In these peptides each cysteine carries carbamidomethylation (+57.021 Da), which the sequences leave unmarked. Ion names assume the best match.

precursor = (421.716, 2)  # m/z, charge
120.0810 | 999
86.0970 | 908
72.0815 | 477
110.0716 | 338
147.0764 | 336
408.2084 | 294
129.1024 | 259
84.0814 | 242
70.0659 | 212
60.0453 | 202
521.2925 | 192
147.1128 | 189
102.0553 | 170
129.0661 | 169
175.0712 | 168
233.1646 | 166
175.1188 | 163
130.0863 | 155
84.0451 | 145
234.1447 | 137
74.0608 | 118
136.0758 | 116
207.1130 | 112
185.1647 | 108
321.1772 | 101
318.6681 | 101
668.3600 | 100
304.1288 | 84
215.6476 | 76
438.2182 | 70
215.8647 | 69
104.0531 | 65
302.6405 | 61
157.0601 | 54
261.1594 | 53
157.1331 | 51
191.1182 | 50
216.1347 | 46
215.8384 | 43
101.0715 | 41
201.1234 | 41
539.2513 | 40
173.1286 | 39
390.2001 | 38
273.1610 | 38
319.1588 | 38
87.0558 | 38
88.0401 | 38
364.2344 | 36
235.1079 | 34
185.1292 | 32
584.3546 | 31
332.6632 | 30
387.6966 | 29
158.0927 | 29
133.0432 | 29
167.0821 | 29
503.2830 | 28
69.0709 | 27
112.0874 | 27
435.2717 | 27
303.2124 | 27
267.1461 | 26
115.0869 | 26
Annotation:
60.0453 → a1
84.0814 → immonium K-NH3
86.0970 → immonium L/I
120.0810 → immonium F
129.1024 → y1-H2O
130.0863 → y1-NH3
147.0764 → a2
147.1128 → y1
157.0601 → b2-H2O
173.1286 → LS-CO internal
175.0712 → b2
201.1234 → LS internal
207.1130 → SF-CO internal
216.1347 → y2-H2O
233.1646 → FL-CO internal
234.1447 → y2
235.1079 → SF internal
261.1594 → FL internal
304.1288 → b3-H2O
321.1772 → y3
390.2001 → y4-H2O
408.2084 → y4
503.2830 → y5-H2O
521.2925 → y5
668.3600 → y6
Likeliest peptide: SSFLSSSK
Estimated confidence: confident, 99%
Next best: n/a
Modified residues: none; Formula: C36H59N9O14; Protein: Protein disulfide-isomerase (EmuJ_001022300, A0A068YGS7); Location: 414-421

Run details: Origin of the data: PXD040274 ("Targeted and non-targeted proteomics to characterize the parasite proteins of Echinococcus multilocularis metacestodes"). Sampled organism(s): Echinococcus multilocularis. Recorded for this sample: material: metacestode vesicle tissue; method: nanoLC C18, Q Exactive, data-dependent label-free. The peptides come from proteins digested with trypsin. Frag. method: HCD.